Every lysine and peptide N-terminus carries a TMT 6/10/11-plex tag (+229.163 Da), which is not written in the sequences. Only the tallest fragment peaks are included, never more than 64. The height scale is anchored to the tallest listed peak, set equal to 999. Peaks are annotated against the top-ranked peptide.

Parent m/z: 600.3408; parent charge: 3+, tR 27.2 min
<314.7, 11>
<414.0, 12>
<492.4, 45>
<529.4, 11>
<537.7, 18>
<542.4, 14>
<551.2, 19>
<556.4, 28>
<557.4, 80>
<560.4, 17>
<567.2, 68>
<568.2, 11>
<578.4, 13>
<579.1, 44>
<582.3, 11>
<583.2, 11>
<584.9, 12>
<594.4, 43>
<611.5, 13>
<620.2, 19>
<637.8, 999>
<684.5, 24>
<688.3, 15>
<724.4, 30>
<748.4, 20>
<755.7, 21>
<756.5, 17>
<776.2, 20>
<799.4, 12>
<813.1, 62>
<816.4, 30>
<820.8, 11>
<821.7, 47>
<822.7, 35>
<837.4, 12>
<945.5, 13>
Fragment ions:
- y6, 816.4
- b6^2, 492.4
- b7^2 +Q, 556.4
- b9^2 +QQ, 684.5
- b10^2 +Q, 748.4
- b11^2 +E, 813.1
- b4-NH3, 724.4
- parent-H2O^3, 594.4
Top hit: LREILEQQQQER (0.99)
Modifications: only the fixed ones
Theoretical neutral mass: 1797.9900 Da
Mass error: +5.9 ppm
Backbone bonds with an ion: 5 of 11
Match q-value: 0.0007
Protein match: Zinc finger protein 277 (ZNF277, Q9NRM2)
Position in protein: 155-166

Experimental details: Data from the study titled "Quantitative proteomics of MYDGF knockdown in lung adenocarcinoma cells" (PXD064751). Species of origin: Homo sapiens. Protein in TEABC, TCEP reduction, MMTS alkylation, trypsin digestion, TMT 6-plex labelling and pooling; SCX fractionation then nano reversed-phase C18 LC-MS/MS on an Orbitrap Fusion Lumos. The digesting enzyme was trypsin. MS/MS on Orbitrap Fusion Lumos, fragmentation by CID. Fragment tolerance: 0.5 m/z.